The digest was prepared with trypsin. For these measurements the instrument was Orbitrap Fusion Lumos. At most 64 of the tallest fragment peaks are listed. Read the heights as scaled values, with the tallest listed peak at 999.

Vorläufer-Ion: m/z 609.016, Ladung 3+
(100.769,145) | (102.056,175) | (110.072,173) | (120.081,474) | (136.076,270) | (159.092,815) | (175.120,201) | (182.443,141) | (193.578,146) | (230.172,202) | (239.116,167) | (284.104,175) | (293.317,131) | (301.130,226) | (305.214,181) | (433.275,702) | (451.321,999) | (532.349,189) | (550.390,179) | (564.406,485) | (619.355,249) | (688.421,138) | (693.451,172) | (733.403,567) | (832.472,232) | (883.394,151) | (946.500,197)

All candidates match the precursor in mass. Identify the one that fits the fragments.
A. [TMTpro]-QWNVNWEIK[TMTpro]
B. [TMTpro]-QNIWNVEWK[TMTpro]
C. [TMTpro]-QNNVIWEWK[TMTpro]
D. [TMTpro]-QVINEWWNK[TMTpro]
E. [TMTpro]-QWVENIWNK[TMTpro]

Selected: A, [TMTpro]-QWNVNWEIK[TMTpro].

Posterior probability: 99%
Identified fragments:
mz,ion
102.056,imm. E
159.092,imm. W
301.130,internal WN
305.214,intact tag
433.275,b1
451.321,y1
564.406,y2
619.355,b2
693.451,y3
733.403,b3
832.472,b4
946.500,b5